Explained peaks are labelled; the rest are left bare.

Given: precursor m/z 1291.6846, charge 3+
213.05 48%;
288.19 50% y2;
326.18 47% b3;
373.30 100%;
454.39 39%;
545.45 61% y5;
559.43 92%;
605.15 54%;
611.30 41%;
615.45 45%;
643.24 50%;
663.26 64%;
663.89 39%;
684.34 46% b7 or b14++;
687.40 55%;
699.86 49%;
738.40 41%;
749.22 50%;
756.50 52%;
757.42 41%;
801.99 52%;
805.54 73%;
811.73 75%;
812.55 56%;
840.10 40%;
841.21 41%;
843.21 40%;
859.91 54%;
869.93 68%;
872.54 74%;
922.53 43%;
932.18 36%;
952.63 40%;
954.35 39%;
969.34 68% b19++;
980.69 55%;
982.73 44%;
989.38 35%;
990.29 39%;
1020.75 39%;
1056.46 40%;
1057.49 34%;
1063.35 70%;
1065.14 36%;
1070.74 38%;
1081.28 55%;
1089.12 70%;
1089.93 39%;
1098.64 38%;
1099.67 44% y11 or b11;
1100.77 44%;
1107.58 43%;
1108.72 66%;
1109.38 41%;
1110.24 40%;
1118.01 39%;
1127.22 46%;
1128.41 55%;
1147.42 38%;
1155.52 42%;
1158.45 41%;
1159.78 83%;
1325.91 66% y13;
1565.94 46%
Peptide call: IVIDSGVDSGRPIGVVPFQWAGPGAAPEDIGGIVAADLR with an M+1 precursor (35%)
Neutral mass: 3872.032 Da (M+1 peak)

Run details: Cleaved with trypsin. Spectra from Orbitrap Fusion, fragmentation method HCD. Fragment tolerance: 0.5 m/z.